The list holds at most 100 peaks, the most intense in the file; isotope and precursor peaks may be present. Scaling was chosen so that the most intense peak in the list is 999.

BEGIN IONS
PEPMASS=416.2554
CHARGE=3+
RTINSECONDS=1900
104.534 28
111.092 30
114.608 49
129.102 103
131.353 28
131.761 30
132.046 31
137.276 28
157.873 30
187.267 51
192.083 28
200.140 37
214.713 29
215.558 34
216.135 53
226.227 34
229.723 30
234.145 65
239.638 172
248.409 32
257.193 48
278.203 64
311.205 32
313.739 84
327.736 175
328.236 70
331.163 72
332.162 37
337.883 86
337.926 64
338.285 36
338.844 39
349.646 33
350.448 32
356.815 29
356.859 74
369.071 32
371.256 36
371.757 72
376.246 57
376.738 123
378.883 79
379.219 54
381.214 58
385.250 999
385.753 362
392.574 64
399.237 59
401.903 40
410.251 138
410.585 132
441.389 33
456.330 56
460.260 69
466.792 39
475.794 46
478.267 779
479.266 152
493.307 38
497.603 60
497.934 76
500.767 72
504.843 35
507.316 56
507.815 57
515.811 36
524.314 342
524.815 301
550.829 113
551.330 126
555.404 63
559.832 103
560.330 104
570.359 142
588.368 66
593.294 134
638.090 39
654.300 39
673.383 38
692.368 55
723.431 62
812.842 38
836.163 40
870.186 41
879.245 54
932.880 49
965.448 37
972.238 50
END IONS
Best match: AKKKVVDPFSK (almost certain)
Formula: C58H99N15O15
Calculated mass: 1245.7445 Da
Share of listed intensity explained: 65%
Backbone bonds with an ion: 9 of 10
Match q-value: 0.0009
Protein match: Small ribosomal subunit protein eS1 (RPS3A, P61247)
Residues: 17-27
Species: Homo sapiens
Fragment ions: 129.102 y1-H2O | 200.140 b2 | 216.135 y2-H2O | 234.145 y2 | 239.638 y4++ | 278.203 b5++ | 311.205 b3-NH3 | 327.736 b6++ | 328.236 b6++ iso1 | 332.162 PFS internal | 376.246 b7-H2O++ | 376.738 b7-NH3++ | 381.214 y3 | 385.250 b7++ | 385.753 b7++ iso1 | 392.574 y10+++ | 410.251 precursor-H2O+++ | 410.585 precursor-H2O+++ iso1 | 456.330 b4 | 460.260 y4-H2O | 478.267 y4 | 479.266 y4 iso1 | 507.316 b9++ | 507.815 b9++ iso1 | 524.314 y9++ | 524.815 y9++ iso1 | 550.829 b10++ | 551.330 b10++ iso1 | 555.404 b5 | 588.368 y10++ | 593.294 y5 | 692.368 y6

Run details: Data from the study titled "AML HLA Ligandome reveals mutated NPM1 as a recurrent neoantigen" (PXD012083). The biological source of the sample is Homo sapiens. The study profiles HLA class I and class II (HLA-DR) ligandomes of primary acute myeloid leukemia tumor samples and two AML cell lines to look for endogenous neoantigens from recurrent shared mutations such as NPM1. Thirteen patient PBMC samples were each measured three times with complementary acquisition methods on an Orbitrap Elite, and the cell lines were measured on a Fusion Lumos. Conditions of this sample: material: peripheral blood mononuclear cells; clinical group: acute myeloid leukemia; extract: HLA-bound peptides (immunoprecipitation). Take into account that no protease digestion was applied to these peptides. Acquired with CID fragmentation.